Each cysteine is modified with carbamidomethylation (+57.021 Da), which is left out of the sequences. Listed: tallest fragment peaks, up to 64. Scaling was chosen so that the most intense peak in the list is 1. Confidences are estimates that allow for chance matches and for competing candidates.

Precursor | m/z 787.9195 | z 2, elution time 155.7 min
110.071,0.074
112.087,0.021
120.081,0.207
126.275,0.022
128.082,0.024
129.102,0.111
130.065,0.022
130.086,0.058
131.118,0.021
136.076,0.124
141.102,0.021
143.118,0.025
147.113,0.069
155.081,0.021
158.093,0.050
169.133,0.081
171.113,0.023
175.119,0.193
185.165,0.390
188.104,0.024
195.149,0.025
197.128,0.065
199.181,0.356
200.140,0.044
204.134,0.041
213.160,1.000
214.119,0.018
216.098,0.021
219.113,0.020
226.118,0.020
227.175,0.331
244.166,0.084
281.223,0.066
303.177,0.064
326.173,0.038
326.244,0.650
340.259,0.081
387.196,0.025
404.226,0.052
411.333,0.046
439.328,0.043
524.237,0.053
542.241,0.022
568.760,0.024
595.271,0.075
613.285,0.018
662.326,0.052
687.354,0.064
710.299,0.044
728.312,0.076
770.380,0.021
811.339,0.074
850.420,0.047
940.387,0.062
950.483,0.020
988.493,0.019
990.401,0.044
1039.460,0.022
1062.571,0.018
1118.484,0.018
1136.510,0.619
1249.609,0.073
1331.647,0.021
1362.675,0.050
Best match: IVLIPVETDADFDK
Confidence: 99%
Modified residues: none | Measured neutral mass: 1573.824 Da | Order not fixed by the main ion series: I1-V2, D11-D13
Marked peaks: 120.081 Imm-F; 129.102 y1-H2O; 130.086 y1-NH3; 147.113 y1; 169.133 internal-PV-CO; 185.165 a2; 195.149 b2-H2O; 197.128 internal-PV; 199.181 internal-LI-CO; 213.160 b2; 227.175 internal-LI; 326.173 internal-PVE; 326.244 b3; 411.333 a4; 439.328 b4; 524.237 y4; 542.241 internal-PVETD; 568.760 y10^2; 595.271 y5; 613.285 internal-PVETDA; 710.299 y6; 811.339 y7; 940.387 y8; 1039.460 y9; 1136.510 y10; 1249.609 y11; 1362.675 y12

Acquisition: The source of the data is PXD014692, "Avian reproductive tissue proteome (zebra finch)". Species sampled: Taeniopygia guttata. Recorded for this sample: run type: fraction series; extract: RIPA buffer protein extract, SDS-PAGE in-gel tryptic digest. Proteolysis: trypsin. Fragment spectra were generated by HCD and measured on Q Exactive.